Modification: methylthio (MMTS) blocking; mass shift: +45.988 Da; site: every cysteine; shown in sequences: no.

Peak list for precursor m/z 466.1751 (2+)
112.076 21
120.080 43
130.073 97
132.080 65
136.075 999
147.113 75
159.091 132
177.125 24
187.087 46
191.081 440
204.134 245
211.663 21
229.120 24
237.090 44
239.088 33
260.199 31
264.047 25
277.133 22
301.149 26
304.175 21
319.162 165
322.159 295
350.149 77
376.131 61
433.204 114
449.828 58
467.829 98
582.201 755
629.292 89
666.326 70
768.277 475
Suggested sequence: YWCNDGK, probability 99%
Calculated mass: 930.3364 Da | Precursor mass error: -0.8 ppm | Explained intensity: 67% | Source protein: Lysozyme C (LYZ, P61626) | Location: 81-87 | Precursor neutral mass: 930.336 Da
Ions assigned: 147.113 y_1+ +K; 204.134 y_2+ +G; 319.162 y_3+ +D; 433.204 y_4+ +N; 582.201 y_5+ +C; 768.277 y_6+ +W; 350.149 b_2+ +YW; 301.149 y_3-H2O+; 376.131 y_6-NH3++; 264.047 int(CN); 136.075 Y immonium; 159.091 W immonium

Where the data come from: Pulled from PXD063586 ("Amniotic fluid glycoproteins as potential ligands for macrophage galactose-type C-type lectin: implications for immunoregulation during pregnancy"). Derived from Homo sapiens. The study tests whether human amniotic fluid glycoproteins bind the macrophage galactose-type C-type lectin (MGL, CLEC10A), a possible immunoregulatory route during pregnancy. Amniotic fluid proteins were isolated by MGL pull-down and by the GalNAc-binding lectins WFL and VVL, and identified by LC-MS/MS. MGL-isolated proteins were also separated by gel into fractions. Recorded for this sample: material: amniotic fluid. Digested with trypsin. Spectrometer: Orbitrap Exploris 480.